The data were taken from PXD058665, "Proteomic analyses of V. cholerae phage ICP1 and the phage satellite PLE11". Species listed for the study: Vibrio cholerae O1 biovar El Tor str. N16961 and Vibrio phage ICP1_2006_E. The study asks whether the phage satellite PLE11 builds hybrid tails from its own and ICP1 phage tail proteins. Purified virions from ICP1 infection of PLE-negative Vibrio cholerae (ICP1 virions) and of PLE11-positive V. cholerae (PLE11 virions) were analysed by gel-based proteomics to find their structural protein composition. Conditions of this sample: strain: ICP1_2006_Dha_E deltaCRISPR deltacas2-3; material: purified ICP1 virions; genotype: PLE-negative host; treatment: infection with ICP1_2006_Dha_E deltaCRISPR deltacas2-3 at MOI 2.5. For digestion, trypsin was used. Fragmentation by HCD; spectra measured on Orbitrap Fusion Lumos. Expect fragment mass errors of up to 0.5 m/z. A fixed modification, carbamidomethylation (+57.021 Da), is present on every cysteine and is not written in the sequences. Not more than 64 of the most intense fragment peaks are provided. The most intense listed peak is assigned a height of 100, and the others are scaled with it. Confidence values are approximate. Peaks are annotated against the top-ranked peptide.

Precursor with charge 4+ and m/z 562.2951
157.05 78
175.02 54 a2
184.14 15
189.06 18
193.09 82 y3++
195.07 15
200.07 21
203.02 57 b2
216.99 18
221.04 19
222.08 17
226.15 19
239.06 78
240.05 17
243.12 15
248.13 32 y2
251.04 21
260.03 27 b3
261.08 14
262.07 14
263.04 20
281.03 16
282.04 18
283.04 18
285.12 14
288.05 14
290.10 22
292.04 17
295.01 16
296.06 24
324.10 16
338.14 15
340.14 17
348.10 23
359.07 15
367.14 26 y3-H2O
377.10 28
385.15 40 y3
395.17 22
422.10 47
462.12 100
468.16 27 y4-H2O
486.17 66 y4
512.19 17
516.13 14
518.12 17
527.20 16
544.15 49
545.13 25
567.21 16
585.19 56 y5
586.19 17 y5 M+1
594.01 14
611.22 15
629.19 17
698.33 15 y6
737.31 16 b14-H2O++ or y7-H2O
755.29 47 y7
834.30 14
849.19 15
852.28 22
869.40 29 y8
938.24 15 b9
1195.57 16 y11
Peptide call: SDGYSEGNKIVNINGLVTHTK (confidence 0.99)
Mods: none | Calculated monoisotopic mass: 2245.1339 Da | Precursor mass error: +7.7 ppm | Bonds covered: 11 of 20 | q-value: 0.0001 | Protein match: Uncharacterized protein ORF78 (ORF78, F1D1A0) | Protein positions: 42-62